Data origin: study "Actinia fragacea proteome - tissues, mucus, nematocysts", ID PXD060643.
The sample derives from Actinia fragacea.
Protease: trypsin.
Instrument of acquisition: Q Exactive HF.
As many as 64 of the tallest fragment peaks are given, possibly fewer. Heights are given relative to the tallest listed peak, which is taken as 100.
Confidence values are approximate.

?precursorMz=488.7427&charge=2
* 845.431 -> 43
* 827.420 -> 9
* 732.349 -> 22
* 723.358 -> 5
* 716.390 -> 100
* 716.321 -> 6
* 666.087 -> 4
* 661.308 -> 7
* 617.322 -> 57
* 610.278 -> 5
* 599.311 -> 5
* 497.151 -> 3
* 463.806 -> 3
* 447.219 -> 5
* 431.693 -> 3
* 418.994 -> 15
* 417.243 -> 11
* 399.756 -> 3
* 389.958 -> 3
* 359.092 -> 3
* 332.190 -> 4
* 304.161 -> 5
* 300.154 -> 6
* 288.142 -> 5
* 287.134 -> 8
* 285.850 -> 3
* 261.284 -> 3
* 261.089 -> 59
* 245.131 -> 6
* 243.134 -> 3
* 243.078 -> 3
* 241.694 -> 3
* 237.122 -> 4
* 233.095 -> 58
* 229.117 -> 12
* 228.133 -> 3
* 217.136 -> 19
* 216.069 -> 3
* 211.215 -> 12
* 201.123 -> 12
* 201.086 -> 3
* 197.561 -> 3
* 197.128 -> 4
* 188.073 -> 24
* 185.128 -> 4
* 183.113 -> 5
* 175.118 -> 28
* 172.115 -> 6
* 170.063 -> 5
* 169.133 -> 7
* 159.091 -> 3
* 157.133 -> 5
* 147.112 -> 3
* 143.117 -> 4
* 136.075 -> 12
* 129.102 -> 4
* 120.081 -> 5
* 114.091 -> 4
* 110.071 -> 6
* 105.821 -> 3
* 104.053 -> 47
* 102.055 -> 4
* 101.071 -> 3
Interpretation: MEVEALER, probability 0.99
PTMs: none
Formula: C40H69N11O15S
Bond coverage: 6 of 7
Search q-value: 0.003
Protein: Major antigen-like (LOC116302485, A0A6P8ILG1)
Location: 1361-1368
Annotation:
* 845.431 -> 43 (y7)
* 827.420 -> 9 (y7-H2O)
* 732.349 -> 22 (unknown)
* 723.358 -> 5 (unknown)
* 716.390 -> 100 (y6)
* 716.321 -> 6 (unknown)
* 666.087 -> 4 (unknown)
* 661.308 -> 7 (unknown)
* 617.322 -> 57 (y5)
* 610.278 -> 5 (unknown)
* 599.311 -> 5 (y5-H2O)
* 497.151 -> 3 (unknown)
* 463.806 -> 3 (unknown)
* 447.219 -> 5 (unknown)
* 431.693 -> 3 (unknown)
* 418.994 -> 15 (unknown)
* 417.243 -> 11 (y3)
* 399.756 -> 3 (unknown)
* 389.958 -> 3 (unknown)
* 359.092 -> 3 (unknown)
* 332.190 -> 4 (unknown)
* 304.161 -> 5 (y2)
* 300.154 -> 6 (int. VEA)
* 288.142 -> 5 (unknown)
* 287.134 -> 8 (y2-NH3)
* 285.850 -> 3 (unknown)
* 261.284 -> 3 (unknown)
* 261.089 -> 59 (b2)
* 245.131 -> 6 (unknown)
* 243.134 -> 3 (int. LE)
* 243.078 -> 3 (b2-H2O)
* 241.694 -> 3 (unknown)
* 237.122 -> 4 (unknown)
* 233.095 -> 58 (a2)
* 229.117 -> 12 (int. EV)
* 228.133 -> 3 (unknown)
* 217.136 -> 19 (unknown)
* 216.069 -> 3 (unknown)
* 211.215 -> 12 (unknown)
* 201.123 -> 12 (int. EV-CO)
* 201.086 -> 3 (int. EA)
* 197.561 -> 3 (unknown)
* 197.128 -> 4 (unknown)
* 188.073 -> 24 (unknown)
* 185.128 -> 4 (int. AL)
* 183.113 -> 5 (unknown)
* 175.118 -> 28 (y1)
* 172.115 -> 6 (unknown)
* 170.063 -> 5 (unknown)
* 169.133 -> 7 (unknown)
* 159.091 -> 3 (unknown)
* 157.133 -> 5 (int. AL-CO)
* 147.112 -> 3 (unknown)
* 143.117 -> 4 (unknown)
* 136.075 -> 12 (unknown)
* 129.102 -> 4 (unknown)
* 120.081 -> 5 (unknown)
* 114.091 -> 4 (unknown)
* 110.071 -> 6 (unknown)
* 105.821 -> 3 (unknown)
* 104.053 -> 47 (immonium M)
* 102.055 -> 4 (immonium E)
* 101.071 -> 3 (unknown)